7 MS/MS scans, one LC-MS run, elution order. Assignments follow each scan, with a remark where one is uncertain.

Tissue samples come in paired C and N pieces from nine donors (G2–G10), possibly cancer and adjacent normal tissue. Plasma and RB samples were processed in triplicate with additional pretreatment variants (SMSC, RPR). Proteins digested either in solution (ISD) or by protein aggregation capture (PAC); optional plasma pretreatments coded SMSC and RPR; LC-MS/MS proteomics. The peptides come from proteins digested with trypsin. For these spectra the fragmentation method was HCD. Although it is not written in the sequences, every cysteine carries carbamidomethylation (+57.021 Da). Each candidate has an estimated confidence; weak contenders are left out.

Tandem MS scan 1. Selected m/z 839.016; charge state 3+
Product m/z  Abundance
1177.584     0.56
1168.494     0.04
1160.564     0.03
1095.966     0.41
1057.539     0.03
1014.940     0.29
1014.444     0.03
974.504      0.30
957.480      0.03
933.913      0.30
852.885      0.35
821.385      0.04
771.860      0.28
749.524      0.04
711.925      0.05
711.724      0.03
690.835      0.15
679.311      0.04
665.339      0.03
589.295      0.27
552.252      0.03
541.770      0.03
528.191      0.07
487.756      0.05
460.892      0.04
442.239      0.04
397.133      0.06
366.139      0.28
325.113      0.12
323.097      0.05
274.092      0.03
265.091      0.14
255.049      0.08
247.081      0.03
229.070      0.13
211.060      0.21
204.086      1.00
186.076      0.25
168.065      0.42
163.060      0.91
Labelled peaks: {"b5": 552.252, "b6": 665.339, "HexNAc-2H2O": 168.065, "HexNAc-H2O": 186.076, "HexNAc": 204.086, "HexHexNAc": 366.139, "Y2+++": 460.892, "Y0++": 487.756, "Hex2HexNAc": 528.191, "Y1++": 589.295, "Y2++": 690.835, "Y3++": 771.860, "Y4++": 852.885, "Y5++": 933.913, "Y0": 974.504, "Y1": 1177.584}
Candidate: N(HexNAc2Hex7)QTHAIYK (confidence 0.90)
Calculated monoisotopic mass: 2514.0266 Da

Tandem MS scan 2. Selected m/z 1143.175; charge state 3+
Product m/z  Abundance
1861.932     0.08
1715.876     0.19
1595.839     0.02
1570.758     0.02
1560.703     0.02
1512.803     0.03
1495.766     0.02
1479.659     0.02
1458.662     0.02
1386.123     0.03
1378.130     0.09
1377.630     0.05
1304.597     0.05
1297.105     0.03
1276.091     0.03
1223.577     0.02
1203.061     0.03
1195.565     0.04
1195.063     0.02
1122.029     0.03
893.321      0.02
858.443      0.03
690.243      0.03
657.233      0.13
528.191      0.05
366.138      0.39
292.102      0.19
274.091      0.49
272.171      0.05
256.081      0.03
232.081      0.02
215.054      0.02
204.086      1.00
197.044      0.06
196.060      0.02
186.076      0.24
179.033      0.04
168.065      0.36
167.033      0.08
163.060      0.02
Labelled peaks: none made
Candidate: no confident match

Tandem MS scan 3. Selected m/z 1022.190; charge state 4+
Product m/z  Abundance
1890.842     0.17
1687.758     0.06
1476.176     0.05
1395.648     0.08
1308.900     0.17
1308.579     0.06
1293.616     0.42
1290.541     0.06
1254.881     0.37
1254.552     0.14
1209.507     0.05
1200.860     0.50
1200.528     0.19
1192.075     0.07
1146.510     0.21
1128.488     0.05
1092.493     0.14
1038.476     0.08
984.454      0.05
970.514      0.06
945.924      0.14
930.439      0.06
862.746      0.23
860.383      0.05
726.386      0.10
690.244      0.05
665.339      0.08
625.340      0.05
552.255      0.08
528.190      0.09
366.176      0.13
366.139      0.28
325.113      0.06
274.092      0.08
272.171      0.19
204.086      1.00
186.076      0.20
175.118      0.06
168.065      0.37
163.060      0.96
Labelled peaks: {"y1": 175.118, "y5": 625.340, "y6": 726.386, "y8": 970.514, "b3": 366.176, "b4": 552.255, "b5": 665.339, "HexNAc-2H2O": 168.065, "HexNAc-H2O": 186.076, "HexNAc": 204.086, "HexHexNAc": 366.139, "Hex2HexNAc": 528.190, "Y1+++": 862.746, "Y2+++": 930.439, "Y3+++": 984.454, "Y4+++": 1038.476, "Y5+++": 1092.493, "Y0++": 1192.075, "Y1++": 1293.616, "Y3++": 1476.176}
Candidate: LDHWLMSNSSELMITHALER plus an N-glycan near 1703 Da; its composition is open (confidence 0.90)

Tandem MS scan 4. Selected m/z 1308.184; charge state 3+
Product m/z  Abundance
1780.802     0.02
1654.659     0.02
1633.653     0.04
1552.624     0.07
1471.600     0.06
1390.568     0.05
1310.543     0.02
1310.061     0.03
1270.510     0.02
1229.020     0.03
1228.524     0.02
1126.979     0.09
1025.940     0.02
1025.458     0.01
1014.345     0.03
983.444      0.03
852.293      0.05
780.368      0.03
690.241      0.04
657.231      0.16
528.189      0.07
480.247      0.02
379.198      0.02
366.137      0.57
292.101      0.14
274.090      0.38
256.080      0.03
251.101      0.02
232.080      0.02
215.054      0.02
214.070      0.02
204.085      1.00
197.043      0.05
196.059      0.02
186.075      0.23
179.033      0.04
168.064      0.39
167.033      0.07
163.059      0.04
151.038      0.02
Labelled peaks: none made
Candidate: unassigned

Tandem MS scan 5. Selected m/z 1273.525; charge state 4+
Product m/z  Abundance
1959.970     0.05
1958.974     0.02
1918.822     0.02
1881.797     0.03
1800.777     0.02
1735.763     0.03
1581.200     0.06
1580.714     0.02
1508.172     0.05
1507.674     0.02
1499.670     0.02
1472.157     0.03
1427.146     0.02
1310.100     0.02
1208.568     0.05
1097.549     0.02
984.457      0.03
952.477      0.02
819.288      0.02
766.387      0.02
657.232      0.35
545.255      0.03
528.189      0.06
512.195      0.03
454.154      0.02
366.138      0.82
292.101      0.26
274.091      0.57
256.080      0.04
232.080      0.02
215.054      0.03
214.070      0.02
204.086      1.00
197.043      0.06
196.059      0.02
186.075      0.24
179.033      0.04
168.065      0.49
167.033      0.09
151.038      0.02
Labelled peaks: none made
Candidate: none found

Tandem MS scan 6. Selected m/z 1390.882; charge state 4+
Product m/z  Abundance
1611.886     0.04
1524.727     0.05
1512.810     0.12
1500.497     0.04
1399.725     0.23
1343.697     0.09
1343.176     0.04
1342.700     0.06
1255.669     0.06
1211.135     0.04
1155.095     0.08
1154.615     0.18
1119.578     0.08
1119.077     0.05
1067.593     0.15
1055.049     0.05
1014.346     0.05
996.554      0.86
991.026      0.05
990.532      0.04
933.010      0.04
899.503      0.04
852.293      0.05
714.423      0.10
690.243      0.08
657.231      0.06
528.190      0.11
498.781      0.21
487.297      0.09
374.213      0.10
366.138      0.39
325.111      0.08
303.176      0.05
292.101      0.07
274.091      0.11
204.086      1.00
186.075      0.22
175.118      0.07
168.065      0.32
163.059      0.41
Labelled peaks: none made
Candidate: no reliable match

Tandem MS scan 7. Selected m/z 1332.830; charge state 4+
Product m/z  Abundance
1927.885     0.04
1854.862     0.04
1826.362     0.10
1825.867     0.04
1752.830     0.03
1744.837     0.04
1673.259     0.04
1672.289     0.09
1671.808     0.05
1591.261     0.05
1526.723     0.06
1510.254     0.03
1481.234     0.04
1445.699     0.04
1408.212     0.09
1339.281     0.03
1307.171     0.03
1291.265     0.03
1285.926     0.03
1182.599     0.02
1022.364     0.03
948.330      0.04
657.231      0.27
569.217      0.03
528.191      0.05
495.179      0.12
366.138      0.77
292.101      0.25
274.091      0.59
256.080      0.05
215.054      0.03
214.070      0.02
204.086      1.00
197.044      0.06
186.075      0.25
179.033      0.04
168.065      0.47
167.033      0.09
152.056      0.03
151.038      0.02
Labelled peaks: none made
Candidate: unassigned